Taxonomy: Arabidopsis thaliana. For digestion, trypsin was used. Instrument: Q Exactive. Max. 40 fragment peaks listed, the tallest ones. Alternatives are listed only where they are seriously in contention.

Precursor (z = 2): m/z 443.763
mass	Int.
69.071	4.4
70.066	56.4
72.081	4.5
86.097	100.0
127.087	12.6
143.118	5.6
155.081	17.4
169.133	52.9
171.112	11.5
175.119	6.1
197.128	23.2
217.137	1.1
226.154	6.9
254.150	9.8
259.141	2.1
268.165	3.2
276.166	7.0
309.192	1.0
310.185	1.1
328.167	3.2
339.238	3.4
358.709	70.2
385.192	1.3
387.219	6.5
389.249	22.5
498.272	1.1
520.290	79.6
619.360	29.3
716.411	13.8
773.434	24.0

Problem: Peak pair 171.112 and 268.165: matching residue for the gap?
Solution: They sit 97.053 apart, and that matches proline (P) (residue mass 97.053).

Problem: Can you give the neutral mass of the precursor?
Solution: 885.511 Da, the result of (m/z minus 1.00728) times 2.

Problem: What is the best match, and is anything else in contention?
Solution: {"IGPVMITR": 0.99}

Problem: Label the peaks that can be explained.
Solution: 175.119 [y1], 276.166 [y2], 389.249 [y3], 520.290 [y4], 619.360 [y5], 310.185 [y5^2+], 716.411 [y6], 358.709 [y6^2+], 773.434 [y7], 387.219 [y7^2+], 171.112 [b2], 268.165 [b3], 498.272 [b5], 259.141 [y2-NH3], 143.118 [a2], 127.087 [int(GP-CO)], 155.081 [int(GP)], 169.133 [int(PV-CO)], 197.128 [int(PV)], 254.150 [int(GPV)], 328.167 [int(PVM)], 385.192 [int(GPVM)], 70.066 [imm(P)], 72.081 [imm(V)], 86.097 [imm(L/I)]